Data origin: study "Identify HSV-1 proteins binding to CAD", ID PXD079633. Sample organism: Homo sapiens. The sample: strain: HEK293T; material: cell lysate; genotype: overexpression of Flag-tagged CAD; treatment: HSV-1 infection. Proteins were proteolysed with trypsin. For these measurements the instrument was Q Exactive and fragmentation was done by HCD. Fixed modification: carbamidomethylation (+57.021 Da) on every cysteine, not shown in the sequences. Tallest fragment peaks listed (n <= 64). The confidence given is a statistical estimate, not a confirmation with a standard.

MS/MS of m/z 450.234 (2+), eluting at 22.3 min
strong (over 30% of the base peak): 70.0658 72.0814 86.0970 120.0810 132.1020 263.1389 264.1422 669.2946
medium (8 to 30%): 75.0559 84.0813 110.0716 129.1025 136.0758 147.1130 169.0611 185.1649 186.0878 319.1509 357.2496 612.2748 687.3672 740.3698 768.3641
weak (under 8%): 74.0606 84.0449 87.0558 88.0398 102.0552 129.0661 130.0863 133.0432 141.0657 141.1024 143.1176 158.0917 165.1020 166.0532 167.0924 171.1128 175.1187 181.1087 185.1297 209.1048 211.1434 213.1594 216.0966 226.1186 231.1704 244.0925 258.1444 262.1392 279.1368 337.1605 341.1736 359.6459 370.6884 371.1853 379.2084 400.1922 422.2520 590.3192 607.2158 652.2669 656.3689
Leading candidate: NERPDGVL
Match confidence: high, 95%
Next best: none
Monoisotopic mass: 898.4508 Da
Intensity explained: 50%
Bond coverage: 5 of 7
Protein: Multifunctional protein CAD (CAD, P27708)
Taxon: Homo sapiens
Peptide ends: one end was not made by the enzyme
Residues the ladder does not order: N1-E2, P4-D5
Assignments: imm. P at 70.0658 | imm. V at 72.0814 | imm. E-H2O at 84.0449 | imm. L/I at 86.0970 | a1 at 87.0558 | imm. D at 88.0398 | imm. E at 102.0552 | y1 at 132.1020 | y2-H2O at 213.1594 | a2 at 216.0966 | y2 at 231.1704 | b2 at 244.0925 | b3 at 400.1922 | b5 at 612.2748 | b6-NH3 at 652.2669 | y6 at 656.3689 | b6 at 669.2946 | a7 at 740.3698 | b7 at 768.3641